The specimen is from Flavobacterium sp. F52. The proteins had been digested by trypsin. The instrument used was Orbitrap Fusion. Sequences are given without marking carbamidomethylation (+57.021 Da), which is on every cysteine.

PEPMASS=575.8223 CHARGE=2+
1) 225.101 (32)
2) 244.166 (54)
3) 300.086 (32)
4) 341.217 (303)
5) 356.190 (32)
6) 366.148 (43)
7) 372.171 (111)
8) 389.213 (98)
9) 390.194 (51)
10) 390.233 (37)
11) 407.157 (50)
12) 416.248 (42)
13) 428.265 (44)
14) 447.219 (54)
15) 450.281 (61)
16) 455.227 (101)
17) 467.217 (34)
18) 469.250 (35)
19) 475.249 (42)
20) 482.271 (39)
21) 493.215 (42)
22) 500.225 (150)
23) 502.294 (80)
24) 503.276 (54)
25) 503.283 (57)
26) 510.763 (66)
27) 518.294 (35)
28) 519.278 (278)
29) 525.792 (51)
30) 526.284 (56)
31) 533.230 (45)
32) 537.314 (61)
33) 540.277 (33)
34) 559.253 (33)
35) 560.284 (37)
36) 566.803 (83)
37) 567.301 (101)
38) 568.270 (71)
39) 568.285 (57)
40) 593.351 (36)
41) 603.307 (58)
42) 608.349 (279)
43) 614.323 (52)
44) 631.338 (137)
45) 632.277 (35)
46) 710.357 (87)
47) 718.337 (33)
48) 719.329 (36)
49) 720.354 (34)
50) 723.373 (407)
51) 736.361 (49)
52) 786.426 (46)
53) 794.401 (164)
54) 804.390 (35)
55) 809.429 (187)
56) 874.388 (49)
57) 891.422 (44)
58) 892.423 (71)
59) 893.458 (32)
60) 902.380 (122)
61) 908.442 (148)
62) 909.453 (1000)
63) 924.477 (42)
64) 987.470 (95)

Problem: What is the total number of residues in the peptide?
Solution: Its length is 9 residues.

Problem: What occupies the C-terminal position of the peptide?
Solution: Arginine, written R.

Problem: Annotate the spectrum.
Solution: b3 428.265, y3 450.281, y7 2+ 455.227, y8-NH3 2+ 510.763, y8 2+ 519.278, y4 537.314, prec-NH3 2+ 567.301, y5 608.349, b5 614.323, y6 723.373, y7-NH3 892.423, y7 909.453

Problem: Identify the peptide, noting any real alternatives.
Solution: IKWDASFKR
Confidence: near certain, 99%
Likely also present: AGLNYEINQK, 2+, precursor 575.30. Ions: b4 356.190, y3 389.213, y4 502.294, y5 631.338, y6 794.401, y7 908.442